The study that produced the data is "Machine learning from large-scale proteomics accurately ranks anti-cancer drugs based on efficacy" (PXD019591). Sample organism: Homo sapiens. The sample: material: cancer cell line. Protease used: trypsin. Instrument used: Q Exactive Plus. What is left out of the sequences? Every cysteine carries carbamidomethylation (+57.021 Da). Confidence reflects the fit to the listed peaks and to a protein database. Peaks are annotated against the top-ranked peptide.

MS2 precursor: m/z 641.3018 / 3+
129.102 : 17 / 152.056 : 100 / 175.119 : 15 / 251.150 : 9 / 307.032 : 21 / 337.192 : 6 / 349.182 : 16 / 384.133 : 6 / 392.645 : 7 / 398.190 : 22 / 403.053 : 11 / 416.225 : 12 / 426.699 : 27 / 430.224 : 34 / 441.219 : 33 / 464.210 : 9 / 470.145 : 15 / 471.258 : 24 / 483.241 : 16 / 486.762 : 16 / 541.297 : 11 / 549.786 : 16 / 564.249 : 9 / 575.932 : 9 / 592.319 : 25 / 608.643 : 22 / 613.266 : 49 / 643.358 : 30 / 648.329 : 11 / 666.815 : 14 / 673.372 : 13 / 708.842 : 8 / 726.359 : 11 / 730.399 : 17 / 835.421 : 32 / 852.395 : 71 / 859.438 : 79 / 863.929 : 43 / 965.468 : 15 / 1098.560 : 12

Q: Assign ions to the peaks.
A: 175.119 [y1]; 337.192 [b7++]; 398.190 [y7-H3PO4++]; 426.699 [y8-H3PO4++]; 430.224 [b9++]; 441.219 [y3]; 483.241 [y9-H3PO4++]; 486.762 [b10++]; 549.786 [b12-H3PO4++]; 608.643 [prec-H3PO4+++]; 613.266 [y5]; 673.372 [b7]; 708.842 [y14-H3PO4++]; 726.359 [y6]; 730.399 [b8]; 835.421 [y16-H3PO4++]; 852.395 [y8-H3PO4]; 859.438 [b9]; 863.929 [y17-H3PO4++]; 965.468 [y9-H3PO4]; 1098.560 [b12-H3PO4]

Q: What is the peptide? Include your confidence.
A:
* PGPRPPAGELGS(ph)IGDHER: 0.99

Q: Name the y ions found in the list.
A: y1, y3, y5 and y6.